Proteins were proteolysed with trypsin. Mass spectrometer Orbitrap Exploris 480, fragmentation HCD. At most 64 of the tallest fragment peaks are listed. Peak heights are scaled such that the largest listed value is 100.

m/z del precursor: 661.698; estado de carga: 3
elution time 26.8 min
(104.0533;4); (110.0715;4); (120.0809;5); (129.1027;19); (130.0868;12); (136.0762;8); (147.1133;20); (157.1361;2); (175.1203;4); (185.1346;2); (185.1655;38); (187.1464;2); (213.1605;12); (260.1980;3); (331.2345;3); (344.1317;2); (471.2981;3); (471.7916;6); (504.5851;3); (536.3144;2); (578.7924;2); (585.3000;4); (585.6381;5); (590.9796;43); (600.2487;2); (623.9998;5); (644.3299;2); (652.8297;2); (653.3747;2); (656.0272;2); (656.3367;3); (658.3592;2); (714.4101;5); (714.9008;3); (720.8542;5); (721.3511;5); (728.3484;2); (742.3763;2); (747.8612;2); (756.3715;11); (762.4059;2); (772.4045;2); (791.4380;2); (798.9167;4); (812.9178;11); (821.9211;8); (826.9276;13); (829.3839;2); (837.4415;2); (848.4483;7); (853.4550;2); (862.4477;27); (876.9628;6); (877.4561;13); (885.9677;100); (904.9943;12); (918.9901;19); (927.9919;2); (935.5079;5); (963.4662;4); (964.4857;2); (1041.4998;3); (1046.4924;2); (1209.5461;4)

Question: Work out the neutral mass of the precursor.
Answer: With 1.00728 as the proton mass, (m/z − 1.00728) × 3 = 1982.072 Da.

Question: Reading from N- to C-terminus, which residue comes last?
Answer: Lysine, K.

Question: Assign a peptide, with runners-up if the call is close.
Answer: IVPMDRAEENRVIEAIK
P(correct): 99%

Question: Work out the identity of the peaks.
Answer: 104.0533: Imm-M | 129.1027: y1-H2O | 130.0868: y1-NH3 | 147.1133: y1 | 185.1655: a2 | 213.1605: b2 | 260.1980: y2 | 331.2345: y3 | 344.1317: PMD internal | 471.7916: y8++ | 536.3144: y9++ | 590.9796: y15+++ | 623.9998: y16+++ | 656.0272: precursor-NH3+++ | 656.3367: b11++ | 714.4101: y12++ | 762.4059: b13++ | 826.9276: b14++ | 837.4415: y14++ | 862.4477: b15++ | 876.9628: y15-H2O++ | 877.4561: y15-NH3++ | 885.9677: y15++ | 918.9901: b16++ | 935.5079: y16++ | 1041.4998: b9